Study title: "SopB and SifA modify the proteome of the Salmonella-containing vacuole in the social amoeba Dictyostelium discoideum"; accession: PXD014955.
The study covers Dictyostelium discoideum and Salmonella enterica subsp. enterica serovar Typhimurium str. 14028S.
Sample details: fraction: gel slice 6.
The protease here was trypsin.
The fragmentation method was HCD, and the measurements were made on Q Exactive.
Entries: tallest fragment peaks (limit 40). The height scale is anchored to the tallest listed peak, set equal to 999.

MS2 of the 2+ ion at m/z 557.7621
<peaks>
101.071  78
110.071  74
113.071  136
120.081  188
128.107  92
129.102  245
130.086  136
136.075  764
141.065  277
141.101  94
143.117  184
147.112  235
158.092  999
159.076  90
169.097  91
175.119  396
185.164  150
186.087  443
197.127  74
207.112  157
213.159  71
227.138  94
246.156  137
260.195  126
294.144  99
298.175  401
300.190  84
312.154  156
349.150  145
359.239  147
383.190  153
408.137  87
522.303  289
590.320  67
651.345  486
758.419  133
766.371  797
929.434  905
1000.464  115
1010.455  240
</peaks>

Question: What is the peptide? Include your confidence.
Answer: NAYDEYLAR
Posterior probability: 99%
Alternative assignments: none

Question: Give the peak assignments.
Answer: 175.119 -> y1; 246.156 -> y2; 359.239 -> y3; 522.303 -> y4; 651.345 -> y5; 766.371 -> y6; 929.434 -> y7; 1000.464 -> y8; 186.087 -> b2; 349.150 -> b3; 158.092 -> a2; 408.137 -> internal YDE; 136.075 -> immonium Y

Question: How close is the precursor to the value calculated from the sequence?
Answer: The deviation from the calculated m/z of 557.7618 is +0.5 ppm.